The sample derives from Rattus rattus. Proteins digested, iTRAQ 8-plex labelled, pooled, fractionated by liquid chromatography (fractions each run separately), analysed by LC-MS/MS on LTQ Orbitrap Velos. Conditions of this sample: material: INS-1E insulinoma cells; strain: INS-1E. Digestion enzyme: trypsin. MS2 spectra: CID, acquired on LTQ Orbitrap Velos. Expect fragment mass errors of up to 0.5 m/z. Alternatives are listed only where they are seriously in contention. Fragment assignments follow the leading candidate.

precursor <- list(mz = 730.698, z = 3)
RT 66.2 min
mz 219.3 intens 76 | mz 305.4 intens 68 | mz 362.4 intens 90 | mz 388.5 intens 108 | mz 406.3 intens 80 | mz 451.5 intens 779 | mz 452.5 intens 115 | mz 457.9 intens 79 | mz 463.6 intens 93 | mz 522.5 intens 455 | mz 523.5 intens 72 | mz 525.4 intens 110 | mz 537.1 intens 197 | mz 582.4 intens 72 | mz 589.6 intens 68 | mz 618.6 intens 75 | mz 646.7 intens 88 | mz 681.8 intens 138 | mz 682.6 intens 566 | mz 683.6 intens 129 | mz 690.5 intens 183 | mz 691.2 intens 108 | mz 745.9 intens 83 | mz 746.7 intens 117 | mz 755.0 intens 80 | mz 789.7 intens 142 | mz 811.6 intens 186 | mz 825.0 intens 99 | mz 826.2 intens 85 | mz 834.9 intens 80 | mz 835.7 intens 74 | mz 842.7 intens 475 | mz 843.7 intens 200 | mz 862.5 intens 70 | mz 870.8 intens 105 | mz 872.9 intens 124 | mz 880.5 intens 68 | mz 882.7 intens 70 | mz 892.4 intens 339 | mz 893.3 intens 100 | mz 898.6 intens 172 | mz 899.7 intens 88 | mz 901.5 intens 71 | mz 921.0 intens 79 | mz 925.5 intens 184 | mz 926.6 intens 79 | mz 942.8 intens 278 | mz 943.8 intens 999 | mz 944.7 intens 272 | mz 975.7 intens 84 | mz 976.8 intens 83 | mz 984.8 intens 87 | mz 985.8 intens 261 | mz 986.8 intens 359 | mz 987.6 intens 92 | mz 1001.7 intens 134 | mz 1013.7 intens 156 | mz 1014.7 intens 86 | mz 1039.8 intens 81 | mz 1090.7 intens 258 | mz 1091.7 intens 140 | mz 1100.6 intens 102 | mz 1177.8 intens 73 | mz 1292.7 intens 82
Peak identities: b(1) = 362.4, y(4)++ = 406.3, y(1) = 451.5, y(1) isotope = 452.5, y(2) = 522.5, y(2) isotope = 523.5, b(2) = 525.4, b(7)-H2O++ = 537.1, b(3) = 582.4, b(8)++ = 589.6, y(3) = 682.6, y(3) isotope = 683.6, b(10)++ = 690.5, b(11)++ = 755.0, y(4) = 811.6, b(12)++ = 834.9, b(5) = 842.7, b(5) isotope = 843.7, b(13)++ = 870.8, y(5) = 898.6, y(5) isotope = 899.7, b(6) = 943.8, b(6) isotope = 944.7, y(6) = 1013.7, y(6) isotope = 1014.7, b(7) = 1090.7, b(7) isotope = 1091.7, y(7) = 1100.6, b(8) = 1177.8, b(9) = 1292.7
Peptide: [iTRAQ8plex]-GYGFITFSDSEC[Carbamidomethyl]AK[iTRAQ8plex]
Chance of being right: 0.90
Also possible: -
PTMs: an iTRAQ 8-plex tag on the N-terminus, carbamidomethylation on C12 and an iTRAQ 8-plex tag on K14 | Formula: C84[13C]14H148N22[15N]2O30S | Cleavages seen: 12 of 13 | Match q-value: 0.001 | Protein: RNA-binding protein 39 (Rbm39, Q5BJP4) | Position in protein: 292-305 | Order taken from the database: F4-I5